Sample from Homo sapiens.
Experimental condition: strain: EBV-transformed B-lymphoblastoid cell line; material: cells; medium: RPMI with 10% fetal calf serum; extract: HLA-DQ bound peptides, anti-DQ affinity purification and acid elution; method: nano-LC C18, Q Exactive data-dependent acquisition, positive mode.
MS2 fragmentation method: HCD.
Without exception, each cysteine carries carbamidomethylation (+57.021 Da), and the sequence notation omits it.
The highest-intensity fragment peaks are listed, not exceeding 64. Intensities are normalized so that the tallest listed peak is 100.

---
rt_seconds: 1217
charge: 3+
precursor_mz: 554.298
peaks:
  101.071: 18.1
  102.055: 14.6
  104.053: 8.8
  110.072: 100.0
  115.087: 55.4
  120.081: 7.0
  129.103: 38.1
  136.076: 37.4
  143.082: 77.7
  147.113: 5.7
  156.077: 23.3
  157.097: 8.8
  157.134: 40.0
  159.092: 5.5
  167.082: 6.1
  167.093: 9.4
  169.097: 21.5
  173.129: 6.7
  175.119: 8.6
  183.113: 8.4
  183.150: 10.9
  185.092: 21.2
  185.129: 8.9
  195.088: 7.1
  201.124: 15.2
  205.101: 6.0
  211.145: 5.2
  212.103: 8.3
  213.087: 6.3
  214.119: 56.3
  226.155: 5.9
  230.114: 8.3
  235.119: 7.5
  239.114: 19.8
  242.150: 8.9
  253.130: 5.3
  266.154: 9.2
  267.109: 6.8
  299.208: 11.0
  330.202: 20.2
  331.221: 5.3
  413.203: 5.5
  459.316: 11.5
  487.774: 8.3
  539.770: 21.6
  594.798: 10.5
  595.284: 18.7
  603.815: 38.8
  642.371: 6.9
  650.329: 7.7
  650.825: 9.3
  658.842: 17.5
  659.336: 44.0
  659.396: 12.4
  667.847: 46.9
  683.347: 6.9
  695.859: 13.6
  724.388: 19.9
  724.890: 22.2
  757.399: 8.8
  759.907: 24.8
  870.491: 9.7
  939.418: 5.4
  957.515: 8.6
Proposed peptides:
#1 AAAIQTMSLDAERRK, 99%
PTMs: none | Formula: C68H121N23O23S | Monoisotopic mass: 1659.8726 Da | Explained intensity: 59% | Backbone bonds with an ion: 8 of 14 | From protein: Semaphorin-7A (SEMA7A, O75326) | Precursor neutral mass: 1659.872 Da | Residues the ladder does not order: T6-M7, S8-D10, A11-E12
Peak identities: b_2 at 143.082, b_3 at 214.119, a_2 at 115.087, y_11 2+ at 667.847, y_11-NH3 2+ at 659.336, int. AI-CO at 157.134, y_10 2+ at 603.815, y_1-H2O at 129.103, y_13 2+ at 759.907, y_12 2+ 13C at 724.890, y_5 2+ at 330.202, y_12 2+ at 724.388, immonium Q at 101.071, y_11-H2O 2+ at 658.842, int. SL at 201.124, immonium E at 102.055, y_5 at 659.396, y_3 at 459.316, int. AI at 185.129, int. IQ at 242.150, immonium M at 104.053, y_6-NH3 at 757.399, y_8-NH3 at 957.515, int. SL-H2O at 183.113, int. QT-H2O at 212.103, y_8 2+ at 487.774, int. QT at 230.114, y_5-NH3 at 642.371, int. SL-CO at 173.129, y_1 at 147.113